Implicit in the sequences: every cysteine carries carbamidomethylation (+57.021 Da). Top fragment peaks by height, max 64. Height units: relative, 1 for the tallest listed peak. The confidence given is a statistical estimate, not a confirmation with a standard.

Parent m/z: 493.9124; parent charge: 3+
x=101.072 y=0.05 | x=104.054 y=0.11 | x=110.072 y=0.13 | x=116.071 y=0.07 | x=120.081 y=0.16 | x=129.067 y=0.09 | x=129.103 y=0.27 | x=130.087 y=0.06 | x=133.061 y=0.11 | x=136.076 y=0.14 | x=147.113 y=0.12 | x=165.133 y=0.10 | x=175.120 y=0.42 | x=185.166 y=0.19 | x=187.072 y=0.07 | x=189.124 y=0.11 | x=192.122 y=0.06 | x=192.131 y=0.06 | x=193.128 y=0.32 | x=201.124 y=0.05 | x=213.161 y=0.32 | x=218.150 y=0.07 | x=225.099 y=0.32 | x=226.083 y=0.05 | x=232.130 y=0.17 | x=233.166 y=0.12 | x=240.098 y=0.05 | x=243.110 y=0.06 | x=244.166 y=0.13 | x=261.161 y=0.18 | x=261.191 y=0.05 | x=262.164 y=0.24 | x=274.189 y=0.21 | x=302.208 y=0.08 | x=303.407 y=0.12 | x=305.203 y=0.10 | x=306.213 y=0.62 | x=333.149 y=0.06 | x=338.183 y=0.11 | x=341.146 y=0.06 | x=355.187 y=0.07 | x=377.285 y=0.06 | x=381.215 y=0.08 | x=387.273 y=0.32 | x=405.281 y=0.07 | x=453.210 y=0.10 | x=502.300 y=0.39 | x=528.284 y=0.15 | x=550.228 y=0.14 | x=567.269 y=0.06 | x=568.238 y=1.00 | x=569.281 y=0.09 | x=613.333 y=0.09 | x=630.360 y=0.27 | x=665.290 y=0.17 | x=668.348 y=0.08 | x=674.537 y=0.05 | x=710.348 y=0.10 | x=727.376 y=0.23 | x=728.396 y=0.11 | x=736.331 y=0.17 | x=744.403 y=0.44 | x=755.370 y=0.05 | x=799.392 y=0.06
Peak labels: y1 +R at 175.120 | y2 +V at 274.189 | y3 +I at 387.273 | y4 +D at 502.300 | y5 +Q at 630.360 | y6 +N at 744.403 | b2 +SH at 225.099 | b3 +L at 338.183 | b4 +D at 453.210 | b5 +D at 568.238 | b6 +P at 665.290 | b6(2+) at 333.149 | b7 +A at 736.331 | y5-NH3 at 613.333 | y6-NH3 at 727.376 | b5-H2O at 550.228 | IV-CO internal at 185.166 | IV internal at 213.161 | NQ internal at 243.110 | imm(Q) at 101.072 | imm(H) at 110.072
Shortlist:
  SHLDDPANQDIVR - 99%
Modified residues: none | Calculated mass: 1478.7114 Da | Mass error: +2.7 ppm | Intensity explained: 51% | Backbone bonds with an ion: 11 of 12 | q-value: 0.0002 | Neutral mass: 1478.715 Da | Peptide ends: one end was not made by the enzyme | Residues whose order the peaks leave open: S1-H2

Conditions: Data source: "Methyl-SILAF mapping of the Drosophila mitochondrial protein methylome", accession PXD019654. The sample was prepared from Drosophila melanogaster. Proteolysis was carried out with trypsin. These are HCD spectra.